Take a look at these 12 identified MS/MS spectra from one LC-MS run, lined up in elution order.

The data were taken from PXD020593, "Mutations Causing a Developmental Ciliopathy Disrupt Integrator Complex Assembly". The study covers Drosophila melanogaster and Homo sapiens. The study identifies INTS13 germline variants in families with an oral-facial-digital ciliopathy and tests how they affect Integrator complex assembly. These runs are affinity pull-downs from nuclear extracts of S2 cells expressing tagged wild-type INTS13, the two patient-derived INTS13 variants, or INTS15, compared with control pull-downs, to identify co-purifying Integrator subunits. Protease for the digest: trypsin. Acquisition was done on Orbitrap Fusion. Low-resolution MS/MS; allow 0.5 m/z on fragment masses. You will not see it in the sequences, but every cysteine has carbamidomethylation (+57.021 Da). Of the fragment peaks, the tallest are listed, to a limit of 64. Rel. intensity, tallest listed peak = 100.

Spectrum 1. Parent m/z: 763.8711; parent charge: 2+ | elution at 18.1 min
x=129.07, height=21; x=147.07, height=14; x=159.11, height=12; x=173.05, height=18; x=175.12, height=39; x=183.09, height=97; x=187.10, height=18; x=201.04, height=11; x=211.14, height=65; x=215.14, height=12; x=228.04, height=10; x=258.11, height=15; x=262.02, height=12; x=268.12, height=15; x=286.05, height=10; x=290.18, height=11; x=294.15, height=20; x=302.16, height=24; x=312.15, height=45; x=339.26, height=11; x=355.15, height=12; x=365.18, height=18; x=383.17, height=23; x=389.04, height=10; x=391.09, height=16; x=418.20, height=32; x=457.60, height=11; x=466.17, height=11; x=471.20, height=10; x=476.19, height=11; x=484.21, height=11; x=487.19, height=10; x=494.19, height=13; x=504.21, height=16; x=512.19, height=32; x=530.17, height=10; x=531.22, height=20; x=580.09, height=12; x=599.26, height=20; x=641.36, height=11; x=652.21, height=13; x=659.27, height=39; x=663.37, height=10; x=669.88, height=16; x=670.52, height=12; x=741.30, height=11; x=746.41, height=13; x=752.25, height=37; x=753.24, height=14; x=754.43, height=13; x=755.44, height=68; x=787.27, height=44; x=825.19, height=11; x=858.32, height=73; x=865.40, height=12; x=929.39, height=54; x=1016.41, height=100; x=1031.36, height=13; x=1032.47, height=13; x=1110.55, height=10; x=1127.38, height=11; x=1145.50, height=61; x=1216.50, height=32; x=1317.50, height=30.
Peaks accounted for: y1 = 175.12, y2-H2O = 294.15, b2 = 302.16, y2 = 312.15, y3-H2O = 365.18, y3 or b3-H2O = 383.17, y4-NH3 = 494.19, y7 = 752.25, y7 isotope = 753.24, y8 = 865.40, b10 = 1016.41, b11-NH3 = 1127.38
Top candidate: WDVSSSLPSGQAHR - 99%

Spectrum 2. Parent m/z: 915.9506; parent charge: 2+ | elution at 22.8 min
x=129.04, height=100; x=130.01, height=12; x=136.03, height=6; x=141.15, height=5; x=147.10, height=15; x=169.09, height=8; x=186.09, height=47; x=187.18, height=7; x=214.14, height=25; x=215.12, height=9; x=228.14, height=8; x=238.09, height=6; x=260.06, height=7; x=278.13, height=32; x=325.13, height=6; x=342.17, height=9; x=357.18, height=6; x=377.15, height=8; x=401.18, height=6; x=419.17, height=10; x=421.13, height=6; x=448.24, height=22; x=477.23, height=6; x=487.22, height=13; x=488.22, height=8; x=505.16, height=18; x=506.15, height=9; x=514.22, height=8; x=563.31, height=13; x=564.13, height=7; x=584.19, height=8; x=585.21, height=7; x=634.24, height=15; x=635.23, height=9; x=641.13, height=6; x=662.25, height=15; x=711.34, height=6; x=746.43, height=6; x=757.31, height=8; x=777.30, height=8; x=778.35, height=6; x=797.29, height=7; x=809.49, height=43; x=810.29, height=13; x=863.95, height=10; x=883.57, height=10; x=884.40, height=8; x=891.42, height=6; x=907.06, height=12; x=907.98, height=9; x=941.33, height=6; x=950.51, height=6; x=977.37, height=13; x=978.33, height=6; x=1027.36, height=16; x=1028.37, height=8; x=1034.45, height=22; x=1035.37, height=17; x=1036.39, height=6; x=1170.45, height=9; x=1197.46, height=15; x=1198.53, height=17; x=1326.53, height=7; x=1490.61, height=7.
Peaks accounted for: y1-H2O = 129.04, imm. Y = 136.03, y1 = 147.10, a2 = 186.09, b2 = 214.14, y2-H2O = 260.06, y2 = 278.13, b3-NH3 = 325.13, b3 = 342.17, y3 = 377.15, y4 = 448.24, a4 = 477.23, b4-H2O = 487.22, b4 = 505.16, y5 = 563.31, b5 = 634.24, y6 = 662.25, y7 = 777.30, b6 = 797.29, y14 2+ = 809.49, prec-H2O 2+ = 907.06, b8 = 941.33, y9 = 977.37, y9 isotope = 978.33, y10 = 1034.45, y10 isotope = 1035.37, y11 = 1197.46, y12 = 1326.53
Top candidate: NVKYEYGSIDVDAVMK - 99%

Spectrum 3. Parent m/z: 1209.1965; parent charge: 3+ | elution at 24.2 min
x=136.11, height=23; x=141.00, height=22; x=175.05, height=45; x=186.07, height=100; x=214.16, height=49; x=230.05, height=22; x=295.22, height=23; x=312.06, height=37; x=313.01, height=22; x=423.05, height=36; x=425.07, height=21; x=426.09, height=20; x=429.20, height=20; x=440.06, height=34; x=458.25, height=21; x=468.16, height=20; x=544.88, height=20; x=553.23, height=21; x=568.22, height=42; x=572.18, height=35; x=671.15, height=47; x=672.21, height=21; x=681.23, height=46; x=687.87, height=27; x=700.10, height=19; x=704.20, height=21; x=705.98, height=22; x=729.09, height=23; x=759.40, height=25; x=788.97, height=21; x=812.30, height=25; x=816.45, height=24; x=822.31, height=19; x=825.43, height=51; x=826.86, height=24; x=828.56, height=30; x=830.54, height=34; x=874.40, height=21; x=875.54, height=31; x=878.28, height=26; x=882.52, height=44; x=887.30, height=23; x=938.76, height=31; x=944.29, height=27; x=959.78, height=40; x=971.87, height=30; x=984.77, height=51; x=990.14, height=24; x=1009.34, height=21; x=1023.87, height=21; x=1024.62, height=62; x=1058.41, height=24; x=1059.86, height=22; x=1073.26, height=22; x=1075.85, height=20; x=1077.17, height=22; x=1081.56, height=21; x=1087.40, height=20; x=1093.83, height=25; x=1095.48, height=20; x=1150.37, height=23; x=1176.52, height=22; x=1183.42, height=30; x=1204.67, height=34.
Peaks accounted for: imm. Y = 136.11, y1 = 175.05, a2 = 186.07, b2 = 214.16, y2 = 312.06, y3 = 440.06, y4 = 568.22, b5 = 572.18, b6 = 671.15, b6 isotope = 672.21, y5 = 681.23, b13 2+ = 704.20, y6 = 812.30, b17 2+ = 875.54, y14 2+ = 882.52, b20-NH3 2+ or b20-H2O 2+ = 1009.34, y17 2+ = 1023.87, b21 2+ = 1075.85, y18 2+ = 1081.56
Top candidate: NVDQDVLEEGNGHGDAVIDGDDYEEQMLQQHR - 99%

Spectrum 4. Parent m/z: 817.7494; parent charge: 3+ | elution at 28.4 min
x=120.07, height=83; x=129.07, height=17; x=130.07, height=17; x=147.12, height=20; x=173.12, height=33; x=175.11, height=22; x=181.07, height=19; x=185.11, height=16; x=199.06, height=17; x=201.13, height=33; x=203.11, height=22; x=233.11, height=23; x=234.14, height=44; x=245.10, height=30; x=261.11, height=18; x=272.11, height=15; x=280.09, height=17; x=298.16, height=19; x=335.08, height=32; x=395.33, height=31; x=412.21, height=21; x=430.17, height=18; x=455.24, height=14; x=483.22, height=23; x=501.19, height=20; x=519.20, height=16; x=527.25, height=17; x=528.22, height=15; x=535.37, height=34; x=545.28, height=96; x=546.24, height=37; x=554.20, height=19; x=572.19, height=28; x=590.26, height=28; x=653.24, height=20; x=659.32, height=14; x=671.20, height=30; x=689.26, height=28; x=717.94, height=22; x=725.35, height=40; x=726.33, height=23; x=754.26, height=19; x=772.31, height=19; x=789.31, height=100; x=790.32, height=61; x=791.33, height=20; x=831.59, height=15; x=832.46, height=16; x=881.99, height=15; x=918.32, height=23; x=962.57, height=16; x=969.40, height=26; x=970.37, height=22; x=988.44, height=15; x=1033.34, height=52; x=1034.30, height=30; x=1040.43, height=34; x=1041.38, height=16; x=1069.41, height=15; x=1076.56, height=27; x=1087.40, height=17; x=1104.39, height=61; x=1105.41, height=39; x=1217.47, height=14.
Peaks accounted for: imm. F = 120.07, y1-H2O = 129.07, y1 = 147.12, a2 = 175.11, b2 = 203.11, y2 = 234.14, b3-H2O = 272.11, y3 = 335.08, y7 2+ = 395.33, y4-H2O or b5-H2O = 430.17, b6-H2O = 501.19, b6 = 519.20, y5-H2O = 527.25, b12-H2O 2+ = 535.37, y5 = 545.28, y5 isotope = 546.24, b7-H2O = 572.19, b7 = 590.26, b8-H2O = 671.20, b8 = 689.26, b9-H2O or y7-NH3 = 772.31, y7 = 789.31, y15 2+ = 831.59, y16 2+ = 881.99, y8 = 918.32, b11 = 988.44, y9 = 1033.34, y9 isotope = 1034.30, b12 or y10-NH3 = 1087.40, y10 = 1104.39, y10 isotope = 1105.41, y11 = 1217.47
Top candidate: TTSSAAAVTPTVFIADEPM(ox)PLTSK - 99%

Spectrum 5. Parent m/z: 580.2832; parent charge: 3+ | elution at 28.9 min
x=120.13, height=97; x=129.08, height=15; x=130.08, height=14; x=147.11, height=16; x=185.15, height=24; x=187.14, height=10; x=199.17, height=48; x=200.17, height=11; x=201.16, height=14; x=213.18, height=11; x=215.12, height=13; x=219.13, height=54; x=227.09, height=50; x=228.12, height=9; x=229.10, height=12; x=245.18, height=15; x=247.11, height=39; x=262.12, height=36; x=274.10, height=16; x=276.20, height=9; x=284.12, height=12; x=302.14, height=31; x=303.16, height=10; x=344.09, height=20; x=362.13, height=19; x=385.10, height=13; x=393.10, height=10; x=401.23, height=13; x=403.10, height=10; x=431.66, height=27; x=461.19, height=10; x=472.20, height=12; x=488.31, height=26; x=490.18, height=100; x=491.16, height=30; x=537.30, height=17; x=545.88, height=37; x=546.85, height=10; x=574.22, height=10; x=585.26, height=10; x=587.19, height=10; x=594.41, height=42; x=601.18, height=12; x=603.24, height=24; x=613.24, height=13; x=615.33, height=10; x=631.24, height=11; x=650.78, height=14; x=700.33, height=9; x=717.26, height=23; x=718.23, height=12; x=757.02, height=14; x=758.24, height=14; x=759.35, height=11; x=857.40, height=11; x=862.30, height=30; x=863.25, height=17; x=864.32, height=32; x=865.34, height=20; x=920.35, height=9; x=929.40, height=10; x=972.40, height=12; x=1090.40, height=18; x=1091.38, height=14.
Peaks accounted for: imm. F = 120.13, y1-H2O = 129.08, y1 = 147.11, a2 = 219.13, b2-H2O = 229.10, b2 = 247.11, y2 = 262.12, y5 2+ = 302.14, y3 = 393.10, b4 = 461.19, y4-H2O = 472.20, y4 = 490.18, y4 isotope = 491.16, y9 2+ = 545.88, prec-H2O 3+ = 574.22, y5-H2O = 585.26, y5 = 603.24, y6 = 717.26, y6 isotope = 718.23, y7 = 864.32, y7 isotope = 865.34, y9 = 1090.40, y9 isotope = 1091.38
Top candidate: VFVDSTPEFNLPMDK - 99%

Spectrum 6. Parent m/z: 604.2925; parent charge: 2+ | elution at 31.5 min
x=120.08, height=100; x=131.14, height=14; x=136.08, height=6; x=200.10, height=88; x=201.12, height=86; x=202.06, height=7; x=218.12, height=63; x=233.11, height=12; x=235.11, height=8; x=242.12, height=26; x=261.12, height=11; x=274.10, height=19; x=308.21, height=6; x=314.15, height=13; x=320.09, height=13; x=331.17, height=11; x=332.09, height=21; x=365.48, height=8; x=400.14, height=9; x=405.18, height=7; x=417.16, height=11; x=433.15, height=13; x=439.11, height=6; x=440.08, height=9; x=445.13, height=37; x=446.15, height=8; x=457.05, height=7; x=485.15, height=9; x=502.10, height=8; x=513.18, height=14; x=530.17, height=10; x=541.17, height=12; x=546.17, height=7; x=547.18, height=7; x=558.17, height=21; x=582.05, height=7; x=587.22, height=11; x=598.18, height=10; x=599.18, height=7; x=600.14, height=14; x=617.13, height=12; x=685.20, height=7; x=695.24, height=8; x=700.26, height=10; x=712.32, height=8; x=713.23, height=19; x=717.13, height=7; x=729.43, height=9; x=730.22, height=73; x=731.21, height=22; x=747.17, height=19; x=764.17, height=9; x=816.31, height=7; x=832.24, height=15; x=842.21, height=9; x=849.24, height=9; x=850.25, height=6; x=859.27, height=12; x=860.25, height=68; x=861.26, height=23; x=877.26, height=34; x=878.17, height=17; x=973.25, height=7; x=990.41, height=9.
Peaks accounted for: imm. F = 120.08, y2-H2O = 200.10, y2 = 218.12, b2 = 274.10, y3 or b3 = 331.17, a4 = 417.16, b4 = 445.13, b4 isotope = 446.15, a5 = 530.17, b5-NH3 = 541.17, b5 = 558.17, a6 = 587.22, b6-NH3 = 598.18, b7-H2O = 712.32, b7-NH3 = 713.23, b7 = 730.22, b7 isotope = 731.21, b8-H2O = 859.27, y8 or b8 = 877.26, b9 = 990.41
Top candidate: ICGNLGDFLQA - 95%

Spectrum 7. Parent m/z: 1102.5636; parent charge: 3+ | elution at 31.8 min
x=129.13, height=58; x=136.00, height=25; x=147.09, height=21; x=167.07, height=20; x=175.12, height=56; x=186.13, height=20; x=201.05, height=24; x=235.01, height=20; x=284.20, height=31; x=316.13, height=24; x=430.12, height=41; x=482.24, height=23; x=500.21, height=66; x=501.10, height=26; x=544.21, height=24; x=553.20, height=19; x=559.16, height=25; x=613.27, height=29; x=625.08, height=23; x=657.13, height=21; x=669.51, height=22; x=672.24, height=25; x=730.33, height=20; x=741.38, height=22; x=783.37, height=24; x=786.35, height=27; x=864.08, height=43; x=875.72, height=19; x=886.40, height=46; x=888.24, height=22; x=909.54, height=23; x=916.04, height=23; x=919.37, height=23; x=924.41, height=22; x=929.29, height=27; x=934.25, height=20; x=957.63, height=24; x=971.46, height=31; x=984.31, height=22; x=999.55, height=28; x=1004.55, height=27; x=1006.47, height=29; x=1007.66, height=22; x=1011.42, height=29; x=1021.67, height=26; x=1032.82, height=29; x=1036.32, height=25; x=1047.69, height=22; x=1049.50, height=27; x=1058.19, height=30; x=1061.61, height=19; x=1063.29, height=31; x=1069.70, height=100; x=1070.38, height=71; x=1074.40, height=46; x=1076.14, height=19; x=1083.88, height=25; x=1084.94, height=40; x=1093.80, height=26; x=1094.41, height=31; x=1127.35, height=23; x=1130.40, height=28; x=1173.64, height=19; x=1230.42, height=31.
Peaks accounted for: y1-H2O = 129.13, imm. Y = 136.00, y1 = 147.09, y3 2+ = 167.07, b2 = 201.05, y3-NH3 = 316.13, y4 = 430.12, b5-H2O = 482.24, b5 = 500.21, b5 isotope = 501.10, y5 = 544.21, b6 = 613.27, y6 = 672.24, y7 = 786.35, b9 = 934.25, y18 2+ = 971.46, b19 2+ = 1011.42, y23 2+ = 1230.42
Top candidate: EAIDAIYASTSLEAQQESIVESLANKNPSVK - 90%

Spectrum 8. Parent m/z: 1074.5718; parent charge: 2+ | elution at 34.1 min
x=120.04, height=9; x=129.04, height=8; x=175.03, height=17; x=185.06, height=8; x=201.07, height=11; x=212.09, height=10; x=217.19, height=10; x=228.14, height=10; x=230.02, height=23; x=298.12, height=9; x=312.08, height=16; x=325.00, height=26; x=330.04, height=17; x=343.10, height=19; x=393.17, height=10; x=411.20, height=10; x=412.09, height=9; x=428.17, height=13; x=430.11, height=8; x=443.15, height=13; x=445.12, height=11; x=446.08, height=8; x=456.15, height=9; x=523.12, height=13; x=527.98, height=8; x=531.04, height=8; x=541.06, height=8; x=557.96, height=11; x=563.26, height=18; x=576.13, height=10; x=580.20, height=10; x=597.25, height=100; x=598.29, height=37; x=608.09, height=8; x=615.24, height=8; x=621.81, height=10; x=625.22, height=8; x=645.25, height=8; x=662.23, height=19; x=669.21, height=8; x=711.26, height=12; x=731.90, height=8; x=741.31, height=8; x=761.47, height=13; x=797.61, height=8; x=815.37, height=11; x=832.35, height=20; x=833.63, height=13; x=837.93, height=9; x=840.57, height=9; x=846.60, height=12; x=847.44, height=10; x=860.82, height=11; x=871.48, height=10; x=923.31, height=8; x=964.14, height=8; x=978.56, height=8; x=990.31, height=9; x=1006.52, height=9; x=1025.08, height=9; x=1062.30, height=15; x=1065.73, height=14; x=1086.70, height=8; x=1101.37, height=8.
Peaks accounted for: b3-H2O = 212.09, b3 = 230.02, b4-H2O = 325.00, b4 = 343.10, a5 = 428.17, b5 = 456.15, y4 = 563.26, y5-NH3 = 645.25, y5 = 662.23, b8-H2O = 711.26, y7-NH3 = 815.37, y7 = 832.35, prec-H2O 2+ = 1065.73
Top candidate: GATLLSEGIDEMVGIVYRPK - 90%

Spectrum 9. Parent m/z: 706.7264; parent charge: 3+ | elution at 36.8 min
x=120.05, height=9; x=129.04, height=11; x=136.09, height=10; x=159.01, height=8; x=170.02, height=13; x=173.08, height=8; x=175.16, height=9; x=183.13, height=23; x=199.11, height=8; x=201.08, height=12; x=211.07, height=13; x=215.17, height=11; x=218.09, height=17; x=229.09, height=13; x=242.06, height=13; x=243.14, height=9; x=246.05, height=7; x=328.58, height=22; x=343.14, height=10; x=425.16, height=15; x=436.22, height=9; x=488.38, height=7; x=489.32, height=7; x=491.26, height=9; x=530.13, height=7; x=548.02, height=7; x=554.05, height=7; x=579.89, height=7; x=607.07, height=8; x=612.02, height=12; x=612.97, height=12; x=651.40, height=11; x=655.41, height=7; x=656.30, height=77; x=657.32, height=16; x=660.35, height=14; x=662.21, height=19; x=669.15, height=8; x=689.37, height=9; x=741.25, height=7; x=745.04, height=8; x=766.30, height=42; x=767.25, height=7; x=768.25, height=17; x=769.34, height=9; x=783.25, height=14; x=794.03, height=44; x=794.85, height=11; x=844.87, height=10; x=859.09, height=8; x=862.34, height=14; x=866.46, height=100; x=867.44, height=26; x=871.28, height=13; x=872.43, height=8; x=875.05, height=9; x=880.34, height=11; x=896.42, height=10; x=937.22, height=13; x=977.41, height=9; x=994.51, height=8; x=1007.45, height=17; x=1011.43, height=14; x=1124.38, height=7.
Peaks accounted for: y1 = 175.16, a2 = 218.09, b2 = 246.05, b3 = 343.14, y11 2+ = 612.02, y6 = 656.30, y6 isotope = 657.32, b7-NH3 = 766.30, b7-NH3 isotope = 767.25, b7 = 783.25, y8 = 866.46, y8 isotope = 867.44, b16 2+ = 880.34, b8 = 896.42, y17 2+ = 937.22, y9 = 994.51, b9 = 1011.43, b10 = 1124.38
Top candidate: NMPPTELLDLQPLPISALR - 99%

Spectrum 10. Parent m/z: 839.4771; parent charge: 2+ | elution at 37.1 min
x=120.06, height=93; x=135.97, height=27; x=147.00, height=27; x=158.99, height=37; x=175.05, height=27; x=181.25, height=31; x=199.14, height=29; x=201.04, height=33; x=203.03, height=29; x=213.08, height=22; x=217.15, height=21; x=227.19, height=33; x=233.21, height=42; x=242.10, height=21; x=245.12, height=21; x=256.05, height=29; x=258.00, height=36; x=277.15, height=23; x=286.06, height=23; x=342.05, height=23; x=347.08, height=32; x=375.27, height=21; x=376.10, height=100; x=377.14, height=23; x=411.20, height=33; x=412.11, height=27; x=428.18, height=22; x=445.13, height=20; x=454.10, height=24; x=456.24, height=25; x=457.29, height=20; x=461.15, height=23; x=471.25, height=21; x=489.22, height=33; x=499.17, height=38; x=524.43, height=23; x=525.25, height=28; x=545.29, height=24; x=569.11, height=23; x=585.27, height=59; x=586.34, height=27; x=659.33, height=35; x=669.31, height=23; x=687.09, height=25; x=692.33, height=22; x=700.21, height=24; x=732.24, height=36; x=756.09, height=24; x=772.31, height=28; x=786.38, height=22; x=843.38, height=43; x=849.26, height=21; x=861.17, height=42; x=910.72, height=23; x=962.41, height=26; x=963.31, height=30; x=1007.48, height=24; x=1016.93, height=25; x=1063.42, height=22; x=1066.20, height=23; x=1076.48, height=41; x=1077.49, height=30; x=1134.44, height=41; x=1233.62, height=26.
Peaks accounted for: imm. F = 120.06, imm. Y = 135.97, y1 = 147.00, a2 = 233.21, y3 = 375.27, b3 = 376.10, b3 isotope = 377.14, a4 = 461.15, y4-NH3 or b4-H2O = 471.25, b4 = 489.22, y5 = 585.27, y5 isotope = 586.34, y6-NH3 = 669.31, y7 = 849.26, y8 = 963.31, y9 = 1076.48, y9 isotope = 1077.49
Top candidate: IFDLLLNYTPLVEK - 99%

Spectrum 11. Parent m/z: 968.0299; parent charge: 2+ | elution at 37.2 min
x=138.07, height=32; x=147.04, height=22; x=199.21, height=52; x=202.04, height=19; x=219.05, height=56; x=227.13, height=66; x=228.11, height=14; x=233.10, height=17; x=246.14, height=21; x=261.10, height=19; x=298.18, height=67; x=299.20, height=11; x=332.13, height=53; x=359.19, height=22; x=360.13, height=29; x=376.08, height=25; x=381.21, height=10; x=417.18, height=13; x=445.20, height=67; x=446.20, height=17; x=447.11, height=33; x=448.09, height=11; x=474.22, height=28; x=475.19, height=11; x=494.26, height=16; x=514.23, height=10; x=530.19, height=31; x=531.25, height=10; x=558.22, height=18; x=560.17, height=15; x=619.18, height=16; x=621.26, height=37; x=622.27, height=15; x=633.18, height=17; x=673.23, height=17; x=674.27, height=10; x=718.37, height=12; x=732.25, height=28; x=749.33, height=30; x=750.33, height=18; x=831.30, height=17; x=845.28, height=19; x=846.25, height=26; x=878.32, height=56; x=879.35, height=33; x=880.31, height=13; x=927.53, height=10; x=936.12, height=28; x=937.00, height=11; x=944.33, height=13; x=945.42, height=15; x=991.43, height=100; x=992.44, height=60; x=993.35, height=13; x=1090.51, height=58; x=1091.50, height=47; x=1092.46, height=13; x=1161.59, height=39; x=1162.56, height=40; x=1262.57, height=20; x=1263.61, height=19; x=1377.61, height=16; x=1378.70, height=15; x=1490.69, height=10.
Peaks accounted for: y1 = 147.04, a2 = 199.21, b2 = 227.13, y2 = 246.14, b3 = 298.18, y3 = 359.19, a4 = 417.18, b4 = 445.20, b4 isotope = 446.20, y4 = 474.22, y4 isotope = 475.19, b5 = 558.22, y5 = 621.26, y5 isotope = 622.27, b6 = 673.23, y6-NH3 = 732.25, y6 = 749.33, y6 isotope = 750.33, b8 = 845.28, y7 = 878.32, y7 isotope = 879.35, b9 = 944.33, y8 = 991.43, y8 isotope = 992.44, y9 = 1090.51, y9 isotope = 1091.50, y10 = 1161.59, y11 = 1262.57, y11 isotope = 1263.61, y12 = 1377.61, y12 isotope = 1378.70, y13 = 1490.69
Top candidate: LLAM(ox)LDTAVLEQFDLVK - 99%

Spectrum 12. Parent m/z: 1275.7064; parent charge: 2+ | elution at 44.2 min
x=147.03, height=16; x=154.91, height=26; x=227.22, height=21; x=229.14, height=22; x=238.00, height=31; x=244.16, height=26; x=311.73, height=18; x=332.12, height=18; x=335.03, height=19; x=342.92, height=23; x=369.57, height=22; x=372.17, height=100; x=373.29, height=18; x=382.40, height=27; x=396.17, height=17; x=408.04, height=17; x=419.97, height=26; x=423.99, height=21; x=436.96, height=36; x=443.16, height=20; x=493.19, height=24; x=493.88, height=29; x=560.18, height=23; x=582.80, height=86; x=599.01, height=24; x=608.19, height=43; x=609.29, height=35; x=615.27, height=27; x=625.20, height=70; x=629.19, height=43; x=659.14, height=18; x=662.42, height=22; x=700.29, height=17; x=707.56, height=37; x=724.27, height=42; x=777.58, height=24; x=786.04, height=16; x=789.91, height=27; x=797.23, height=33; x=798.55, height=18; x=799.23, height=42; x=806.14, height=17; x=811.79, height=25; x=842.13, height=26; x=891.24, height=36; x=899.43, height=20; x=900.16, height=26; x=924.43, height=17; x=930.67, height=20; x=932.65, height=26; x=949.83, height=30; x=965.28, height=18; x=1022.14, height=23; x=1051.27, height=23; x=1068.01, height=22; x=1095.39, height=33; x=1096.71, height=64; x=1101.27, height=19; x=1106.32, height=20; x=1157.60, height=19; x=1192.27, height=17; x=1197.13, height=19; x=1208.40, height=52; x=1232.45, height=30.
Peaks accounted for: y1 = 147.03, y3 = 372.17, y3 isotope = 373.29, b4-H2O = 423.99, b7-NH3 = 724.27, y14 2+ = 799.23, y10 = 1095.39, y11 = 1208.40
Top candidate: NPETVVTLVLEFLPSLPTEVPQK - 90%